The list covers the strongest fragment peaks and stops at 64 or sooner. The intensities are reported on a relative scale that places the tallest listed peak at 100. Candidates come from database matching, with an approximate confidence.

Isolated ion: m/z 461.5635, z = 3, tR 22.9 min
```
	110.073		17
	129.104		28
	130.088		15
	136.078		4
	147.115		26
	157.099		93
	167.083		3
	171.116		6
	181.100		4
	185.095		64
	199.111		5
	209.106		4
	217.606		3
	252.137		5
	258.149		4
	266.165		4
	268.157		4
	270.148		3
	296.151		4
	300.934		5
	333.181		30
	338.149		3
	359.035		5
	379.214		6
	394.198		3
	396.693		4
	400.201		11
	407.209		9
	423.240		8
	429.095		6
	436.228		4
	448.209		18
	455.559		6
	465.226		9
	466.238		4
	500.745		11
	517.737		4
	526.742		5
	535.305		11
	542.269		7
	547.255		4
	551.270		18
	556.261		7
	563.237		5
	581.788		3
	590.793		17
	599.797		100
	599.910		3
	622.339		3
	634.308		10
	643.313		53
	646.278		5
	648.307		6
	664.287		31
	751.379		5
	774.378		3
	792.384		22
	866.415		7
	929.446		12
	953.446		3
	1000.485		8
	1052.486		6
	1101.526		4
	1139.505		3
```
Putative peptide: PSPTAHKTDDGEK
Estimated probability: 99%
Alternatives: -
Theoretical neutral mass: 1381.6474 Da; Share of listed intensity explained: 86%; Backbone bonds with an ion: 11 of 12; From protein: Peptide chain release factor 3 (prfC, A0AAW9K0V8); Location: 276-288; Species: Carnobacterium maltaromaticum; Specificity: one end was not made by the enzyme
What each peak is:
immonium H	110.073
y1-H2O	129.104
y1-NH3	130.088
y1	147.115
a2	157.099
b2-H2O	167.083
internal PT-CO	171.116
internal PT-H2O	181.100
b2	185.095
internal PT	199.111
internal AH	209.106
internal PTA-H2O	252.137
y2-H2O	258.149
internal HK	266.165
internal PTA	270.148
b6++	296.151
y3	333.181
y7++	396.693
y11+++	400.201
internal PTAH	407.209
b5-H2O	436.228
y4	448.209
precursor-H2O+++	455.559
y8++	465.226
y9++	500.745
internal PTAHK	535.305
y10-H2O++	542.269
y10++	551.270
y5	563.237
y11-H2O++	590.793
y11++	599.797
y12-H2O++	634.308
y12++	643.313
y6-H2O	646.278
y6	664.287
y7-H2O	774.378
y7	792.384
y8	929.446
y9	1000.485
y10	1101.526

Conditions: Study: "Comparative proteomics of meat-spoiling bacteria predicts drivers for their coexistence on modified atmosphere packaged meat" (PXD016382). Sample conditions: material: bacterial cells; medium: meat simulation medium; time: exponential growth phase. Protease: trypsin. Instrument used: Q Exactive HF-X. Fragmentation used: HCD.